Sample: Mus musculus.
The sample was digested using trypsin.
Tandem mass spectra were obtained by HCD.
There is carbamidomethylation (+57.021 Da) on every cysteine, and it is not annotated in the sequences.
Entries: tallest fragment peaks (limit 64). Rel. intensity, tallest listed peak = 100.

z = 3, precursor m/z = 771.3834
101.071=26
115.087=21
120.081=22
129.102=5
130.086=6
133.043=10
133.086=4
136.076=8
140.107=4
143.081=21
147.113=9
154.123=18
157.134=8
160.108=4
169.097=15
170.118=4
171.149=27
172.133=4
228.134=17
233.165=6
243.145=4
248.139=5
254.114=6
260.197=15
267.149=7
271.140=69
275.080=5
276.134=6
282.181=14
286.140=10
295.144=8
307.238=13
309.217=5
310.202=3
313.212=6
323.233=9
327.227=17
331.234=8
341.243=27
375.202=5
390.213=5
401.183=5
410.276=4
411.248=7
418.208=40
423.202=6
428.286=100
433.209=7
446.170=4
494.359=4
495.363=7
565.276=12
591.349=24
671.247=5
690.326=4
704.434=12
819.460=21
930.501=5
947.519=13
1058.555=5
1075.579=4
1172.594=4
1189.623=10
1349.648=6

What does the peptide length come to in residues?
Residue count: 19.

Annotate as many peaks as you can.
101.071 is immonium Q | 115.087 is a1 | 120.081 is immonium F | 129.102 is y1-H2O | 130.086 is y1-NH3 | 133.043 is immonium C(cam) | 136.076 is immonium Y | 143.081 is b1 | 147.113 is y1 | 169.097 is PA internal | 243.145 is a2 | 248.139 is QF-CO internal | 254.114 is b2-NH3 | 260.197 is y2 | 267.149 is FF-CO internal | 271.140 is b2 | 275.080 is CN internal | 276.134 is QF internal | 282.181 is PAL internal | 286.140 is IGD internal | 295.144 is FF internal | 331.234 is y3 | 390.213 is a3 | 401.183 is b3-NH3 | 410.276 is y4-H2O | 418.208 is b3 | 423.202 is QFF internal | 428.286 is y4 | 433.209 is FIGD internal | 446.170 is GDLC internal | 565.276 is b4 | 591.349 is y5 | 704.434 is y6 | 819.460 is y7 | 930.501 is y8-NH3 | 947.519 is y8 | 1058.555 is y9-NH3 | 1075.579 is y9 | 1172.594 is y10-NH3 | 1189.623 is y10 | 1349.648 is y11

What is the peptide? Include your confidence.
- (carb)-VQFFIGDLCNQQDLYPALK | good